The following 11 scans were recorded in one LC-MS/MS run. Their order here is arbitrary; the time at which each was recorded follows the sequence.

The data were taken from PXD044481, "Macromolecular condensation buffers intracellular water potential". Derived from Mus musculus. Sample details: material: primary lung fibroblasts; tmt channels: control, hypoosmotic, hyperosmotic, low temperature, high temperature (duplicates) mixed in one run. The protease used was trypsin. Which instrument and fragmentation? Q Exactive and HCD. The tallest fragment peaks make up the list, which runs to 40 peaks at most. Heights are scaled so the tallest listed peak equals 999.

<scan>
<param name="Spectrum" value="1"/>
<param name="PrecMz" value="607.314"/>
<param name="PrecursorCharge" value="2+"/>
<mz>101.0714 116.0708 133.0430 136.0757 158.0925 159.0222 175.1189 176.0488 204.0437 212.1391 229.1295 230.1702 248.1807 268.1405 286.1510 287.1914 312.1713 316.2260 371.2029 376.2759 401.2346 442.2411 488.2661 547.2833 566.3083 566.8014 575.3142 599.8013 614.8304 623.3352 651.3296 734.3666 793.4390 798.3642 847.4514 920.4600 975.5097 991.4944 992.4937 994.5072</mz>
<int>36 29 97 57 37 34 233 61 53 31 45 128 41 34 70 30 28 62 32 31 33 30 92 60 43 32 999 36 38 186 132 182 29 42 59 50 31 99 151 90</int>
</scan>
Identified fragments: 175.1189 y1+; 287.1914 b1+; 401.2346 b2+; 488.2661 b3+; 651.3296 b4+; 798.3642 b5+; 158.0925 y1-NH3+; 286.1510 y2-NH3+; 734.3666 b5-CH4SO+; 847.4514 b6-CH4SO+; 975.5097 b7-CH4SO+; 623.3352 a4+; 575.3142 prec-CH4SO++; 101.0714 imm(Q); 136.0757 imm(Y); 230.1702 intact tag
Top hit: (tmt)-GNSYM(ox)IQR
Match probability: 0.99
tR = 46.5 min

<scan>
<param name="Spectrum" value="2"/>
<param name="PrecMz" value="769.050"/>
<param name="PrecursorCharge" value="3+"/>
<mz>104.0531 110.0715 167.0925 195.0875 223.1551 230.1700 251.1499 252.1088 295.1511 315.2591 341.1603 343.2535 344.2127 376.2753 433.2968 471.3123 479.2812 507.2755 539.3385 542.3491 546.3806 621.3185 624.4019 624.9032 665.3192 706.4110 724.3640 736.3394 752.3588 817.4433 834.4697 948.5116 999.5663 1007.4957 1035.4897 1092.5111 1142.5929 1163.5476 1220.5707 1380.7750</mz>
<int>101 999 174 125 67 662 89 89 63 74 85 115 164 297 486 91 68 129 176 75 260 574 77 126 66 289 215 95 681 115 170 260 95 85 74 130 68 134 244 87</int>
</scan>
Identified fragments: 376.2753 y1+; 433.2968 y2+; 546.3806 y3+; 706.4110 y4+; 834.4697 y5+; 948.5116 y6+; 1142.5929 y8+; 344.2127 b1+; 507.2755 b2+; 621.3185 b3+; 752.3588 b4+; 1035.4897 b6+; 1092.5111 b7+; 1163.5476 b8+; 1220.5707 b9+; 736.3394 b11++; 817.4433 y5-NH3+; 479.2812 a2+; 724.3640 a4+; 1007.4957 a6+; 167.0925 internal GH-CO; 195.0875 internal GH; 252.1088 internal HN; 341.1603 internal PWG; 104.0531 imm(M); 110.0715 imm(H); 230.1700 intact tag
Top hit: (tmt)-NYNMPWGAGHNQC(cam)LGK(tmt)
Match probability: 0.99
tR = 98.1 min

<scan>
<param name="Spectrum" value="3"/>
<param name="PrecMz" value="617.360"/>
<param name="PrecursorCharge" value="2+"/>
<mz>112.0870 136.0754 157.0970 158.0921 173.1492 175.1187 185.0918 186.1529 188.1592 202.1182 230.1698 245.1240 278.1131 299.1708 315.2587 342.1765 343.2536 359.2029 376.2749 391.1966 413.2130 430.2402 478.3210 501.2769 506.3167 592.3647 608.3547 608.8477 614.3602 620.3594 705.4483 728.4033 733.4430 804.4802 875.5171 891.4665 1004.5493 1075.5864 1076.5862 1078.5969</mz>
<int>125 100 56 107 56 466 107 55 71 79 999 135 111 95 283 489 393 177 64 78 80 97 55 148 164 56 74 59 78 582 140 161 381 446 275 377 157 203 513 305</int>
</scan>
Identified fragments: 175.1187 y1+; 359.2029 y3+; 430.2402 y4+; 501.2769 y5+; 614.3602 y6+; 728.4033 y7+; 891.4665 y8+; 343.2536 b1+; 506.3167 b2+; 620.3594 b3+; 733.4430 b4+; 804.4802 b5+; 875.5171 b6+; 158.0921 y1-NH3+; 245.1240 y2-NH3+; 342.1765 y3-NH3+; 413.2130 y4-NH3+; 299.1708 y6-NH3++; 315.2587 a1+; 478.3210 a2+; 592.3647 a3+; 705.4483 a4+; 608.3547 prec-H2O++; 608.8477 prec-NH3++; 157.0970 internal PS-CO; 185.0918 internal PS; 278.1131 internal YN; 391.1966 internal YNI; 112.0870 imm(R-NH3); 136.0754 imm(Y); 230.1698 intact tag
Top hit: (tmt)-LYNIAAPSR
Match probability: 0.99
tR = 86.0 min

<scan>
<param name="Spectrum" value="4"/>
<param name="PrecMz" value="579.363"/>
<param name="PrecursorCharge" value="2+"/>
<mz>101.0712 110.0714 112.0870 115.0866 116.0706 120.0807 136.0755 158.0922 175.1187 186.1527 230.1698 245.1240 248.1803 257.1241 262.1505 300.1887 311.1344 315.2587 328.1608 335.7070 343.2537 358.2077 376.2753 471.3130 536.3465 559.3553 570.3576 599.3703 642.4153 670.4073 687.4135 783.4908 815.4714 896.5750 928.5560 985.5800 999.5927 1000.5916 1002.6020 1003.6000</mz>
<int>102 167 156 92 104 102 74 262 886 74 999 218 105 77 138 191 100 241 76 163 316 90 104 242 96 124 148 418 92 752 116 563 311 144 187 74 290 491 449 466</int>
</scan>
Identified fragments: 175.1187 y1+; 262.1505 y2+; 559.3553 y5+; 687.4135 y6+; 815.4714 y7+; 343.2537 b1+; 471.3130 b2+; 599.3703 b3+; 670.4073 b4+; 783.4908 b5+; 896.5750 b6+; 158.0922 y1-NH3+; 245.1240 y2-NH3+; 358.2077 y3-NH3+; 315.2587 a1+; 642.4153 a4+; 570.3576 prec-H2O++; 257.1241 internal QQ; 328.1608 internal QQA; 101.0712 imm(Q); 112.0870 imm(R-NH3); 230.1698 intact tag
Top hit: (tmt)-LQQALLSR
Match probability: 0.99
tR = 89.1 min

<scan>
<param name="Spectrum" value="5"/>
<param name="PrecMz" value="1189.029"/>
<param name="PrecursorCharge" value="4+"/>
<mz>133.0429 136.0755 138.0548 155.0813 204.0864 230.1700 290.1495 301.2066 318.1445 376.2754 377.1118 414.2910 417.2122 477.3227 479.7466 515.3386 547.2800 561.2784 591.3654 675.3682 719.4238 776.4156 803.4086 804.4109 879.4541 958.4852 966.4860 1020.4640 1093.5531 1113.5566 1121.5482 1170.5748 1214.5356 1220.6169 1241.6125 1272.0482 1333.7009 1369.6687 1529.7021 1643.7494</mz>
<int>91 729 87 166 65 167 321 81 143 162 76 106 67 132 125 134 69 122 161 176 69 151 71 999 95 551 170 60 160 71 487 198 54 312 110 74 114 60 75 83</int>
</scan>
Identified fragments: 376.2754 y1+; 477.3227 y2+; 591.3654 y3+; 719.4238 y4+; 879.4541 y5+; 966.4860 y6+; 1113.5566 y7+; 1170.5748 y8+; 1241.6125 y9+; 1369.6687 y10+; 1529.7021 y11+; 1643.7494 y12+; 1020.4640 y16++; 1214.5356 y19++; 1272.0482 y20++; 301.2066 b1+; 414.2910 b2+; 515.3386 b3+; 675.3682 b4+; 804.4109 b5+; 958.4852 b7+; 1121.5482 b8+; 1220.6169 b9+; 1333.7009 b10+; 776.4156 a5+; 1093.5531 a8+; 155.0813 internal PG; 318.1445 internal PGY; 377.1118 internal C(cam)TD; 417.2122 internal PGYV; 133.0429 imm(C(cam)); 136.0755 imm(Y); 230.1700 intact tag
Top hit: (tmt)-ALTC(cam)EPGYVLTDGEC(cam)TDVDEC(cam)VTGTHNC(cam)QAGFSC(cam)QNTK(tmt)
Match probability: 0.99
tR = 115.9 min

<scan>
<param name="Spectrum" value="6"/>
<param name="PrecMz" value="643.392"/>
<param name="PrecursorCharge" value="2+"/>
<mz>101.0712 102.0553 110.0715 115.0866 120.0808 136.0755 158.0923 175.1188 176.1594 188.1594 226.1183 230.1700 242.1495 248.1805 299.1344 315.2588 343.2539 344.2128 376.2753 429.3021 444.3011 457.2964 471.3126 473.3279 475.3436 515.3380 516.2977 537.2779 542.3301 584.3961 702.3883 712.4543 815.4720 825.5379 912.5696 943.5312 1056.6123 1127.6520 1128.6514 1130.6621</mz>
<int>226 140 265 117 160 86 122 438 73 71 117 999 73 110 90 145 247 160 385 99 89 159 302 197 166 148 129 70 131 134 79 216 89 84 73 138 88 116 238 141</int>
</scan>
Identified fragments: 175.1188 y1+; 702.3883 y6+; 815.4720 y7+; 943.5312 y8+; 343.2539 b1+; 471.3126 b2+; 584.3961 b3+; 712.4543 b4+; 825.5379 b5+; 912.5696 b6+; 158.0923 y1-NH3+; 315.2588 a1+; 101.0712 imm(Q); 230.1700 intact tag
Top hit: (tmt)-LQIQLSAQR
Match probability: 0.99
tR = 91.8 min

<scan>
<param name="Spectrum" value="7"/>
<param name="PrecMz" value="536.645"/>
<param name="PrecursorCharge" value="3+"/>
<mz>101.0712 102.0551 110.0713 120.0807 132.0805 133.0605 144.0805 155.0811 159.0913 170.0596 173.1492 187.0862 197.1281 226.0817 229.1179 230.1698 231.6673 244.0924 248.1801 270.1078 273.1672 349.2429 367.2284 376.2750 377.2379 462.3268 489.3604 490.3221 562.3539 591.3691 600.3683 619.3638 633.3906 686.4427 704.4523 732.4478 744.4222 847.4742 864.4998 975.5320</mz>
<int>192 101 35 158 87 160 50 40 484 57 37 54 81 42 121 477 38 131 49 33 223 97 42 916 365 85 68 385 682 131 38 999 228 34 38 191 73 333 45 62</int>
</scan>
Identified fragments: 376.2750 y1+; 562.3539 y2+; 633.3906 y3+; 377.2379 b1+; 490.3221 b2+; 619.3638 b3+; 732.4478 b4+; 847.4742 b5+; 975.5320 b6+; 273.1672 y2-NH3++; 744.4222 y4-NH3+; 349.2429 a1+; 462.3268 a2+; 591.3691 a3+; 704.4523 a4+; 229.1179 internal ID; 244.0924 internal DQ; 101.0712 imm(Q); 102.0551 imm(E); 120.0807 imm(F); 159.0913 imm(W); 230.1698 intact tag
Top hit: (tmt)-FIEIDQAWK(tmt)
Match probability: 0.99
tR = 140.9 min

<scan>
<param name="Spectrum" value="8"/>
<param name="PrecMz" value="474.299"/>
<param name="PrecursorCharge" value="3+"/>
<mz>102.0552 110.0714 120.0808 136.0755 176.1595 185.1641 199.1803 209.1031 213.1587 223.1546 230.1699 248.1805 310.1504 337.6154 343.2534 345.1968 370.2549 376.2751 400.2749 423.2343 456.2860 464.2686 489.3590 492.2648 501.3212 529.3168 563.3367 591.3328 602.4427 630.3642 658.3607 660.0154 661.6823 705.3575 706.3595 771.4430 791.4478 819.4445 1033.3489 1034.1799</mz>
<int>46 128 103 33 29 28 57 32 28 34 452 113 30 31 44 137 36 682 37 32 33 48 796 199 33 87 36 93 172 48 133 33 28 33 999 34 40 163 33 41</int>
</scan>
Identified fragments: 376.2751 y1+; 489.3590 y2+; 602.4427 y3+; 345.1968 b1+; 492.2648 b2+; 591.3328 b3+; 706.3595 b4+; 819.4445 b5+; 464.2686 a2+; 563.3367 a3+; 791.4478 a5+; 120.0808 imm(F); 230.1699 intact tag
Top hit: (tmt)-DFVDLIIK(tmt)
Match probability: 0.99
tR = 144.0 min

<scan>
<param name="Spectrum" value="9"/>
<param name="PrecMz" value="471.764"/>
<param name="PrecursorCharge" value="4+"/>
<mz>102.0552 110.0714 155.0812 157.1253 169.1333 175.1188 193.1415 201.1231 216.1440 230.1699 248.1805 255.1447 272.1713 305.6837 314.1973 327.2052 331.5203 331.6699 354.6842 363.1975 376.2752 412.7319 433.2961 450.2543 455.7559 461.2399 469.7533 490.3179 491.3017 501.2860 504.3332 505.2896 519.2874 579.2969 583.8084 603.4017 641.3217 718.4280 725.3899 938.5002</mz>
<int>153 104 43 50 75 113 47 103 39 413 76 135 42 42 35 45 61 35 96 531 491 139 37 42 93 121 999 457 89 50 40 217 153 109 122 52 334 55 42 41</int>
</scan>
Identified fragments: 376.2752 y1+; 490.3179 y2+; 603.4017 y3+; 718.4280 y4+; 305.6837 b3++; 725.3899 b4+; 363.1975 b4++; 412.7319 b5++; 938.5002 b6+; 469.7533 b6++; 519.2874 b7++; 583.8084 b8++; 641.3217 b9++; 354.6842 b4-NH3++; 461.2399 b6-NH3++; 102.0552 imm(E); 110.0714 imm(H); 230.1699 intact tag
Top hit: (tmt)-RSHDVNVEDLNK(tmt)
Match probability: 0.99
tR = 62.4 min

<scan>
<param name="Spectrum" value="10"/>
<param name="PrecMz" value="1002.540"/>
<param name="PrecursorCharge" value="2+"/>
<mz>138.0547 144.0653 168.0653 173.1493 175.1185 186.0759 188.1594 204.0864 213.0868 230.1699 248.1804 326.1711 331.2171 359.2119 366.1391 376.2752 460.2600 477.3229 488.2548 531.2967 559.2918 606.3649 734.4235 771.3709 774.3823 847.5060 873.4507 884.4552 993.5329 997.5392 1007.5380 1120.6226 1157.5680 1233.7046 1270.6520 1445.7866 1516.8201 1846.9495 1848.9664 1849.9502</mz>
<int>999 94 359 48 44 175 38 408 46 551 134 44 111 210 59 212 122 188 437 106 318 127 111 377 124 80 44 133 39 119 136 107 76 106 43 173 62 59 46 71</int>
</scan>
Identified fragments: 376.2752 y1+; 477.3229 y2+; 606.3649 y3+; 734.4235 y4+; 847.5060 y5+; 1007.5380 y6+; 1120.6226 y7+; 1233.7046 y8+; 1445.7866 y10+; 1516.8201 y11+; 359.2119 b1+; 488.2548 b2+; 559.2918 b3+; 771.3709 b5+; 884.4552 b6+; 997.5392 b7+; 1157.5680 b8+; 1270.6520 b9+; 331.2171 a1+; 460.2600 a2+; 531.2967 a3+; 993.5329 prec-H2O++; 213.0868 internal PD; 326.1711 internal PDI; 230.1699 intact tag
Top hit: (tmt)-EEAPDILC(cam)LQETK(tmt)
Match probability: 0.99
tR = 118.4 min

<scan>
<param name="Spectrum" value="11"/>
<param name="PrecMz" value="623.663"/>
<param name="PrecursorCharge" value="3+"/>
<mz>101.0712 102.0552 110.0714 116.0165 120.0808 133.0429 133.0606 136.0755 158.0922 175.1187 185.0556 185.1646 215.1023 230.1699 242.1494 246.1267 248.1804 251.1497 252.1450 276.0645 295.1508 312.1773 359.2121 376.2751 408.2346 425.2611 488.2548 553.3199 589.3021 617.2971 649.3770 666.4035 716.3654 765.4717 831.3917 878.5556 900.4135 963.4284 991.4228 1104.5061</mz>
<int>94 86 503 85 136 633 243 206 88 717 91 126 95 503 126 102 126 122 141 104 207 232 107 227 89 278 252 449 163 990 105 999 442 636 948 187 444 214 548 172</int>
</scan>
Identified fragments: 175.1187 y1+; 312.1773 y2+; 425.2611 y3+; 553.3199 y4+; 666.4035 y5+; 765.4717 y6+; 878.5556 y7+; 359.2121 b1+; 488.2548 b2+; 617.2971 b3+; 716.3654 b4+; 831.3917 b5+; 991.4228 b6+; 1104.5061 b7+; 158.0922 y1-NH3+; 295.1508 y2-NH3+; 408.2346 y3-NH3+; 649.3770 y5-NH3+; 589.3021 a3+; 963.4284 a6+; 215.1023 internal VD; 242.1494 internal LQ; 251.1497 internal LH; 276.0645 internal DC(cam); 101.0712 imm(Q); 102.0552 imm(E); 110.0714 imm(H); 133.0429 imm(C(cam)); 230.1699 intact tag
Top hit: (tmt)-EEEVDC(cam)LVLQLHR
Match probability: 0.99
tR = 118.5 min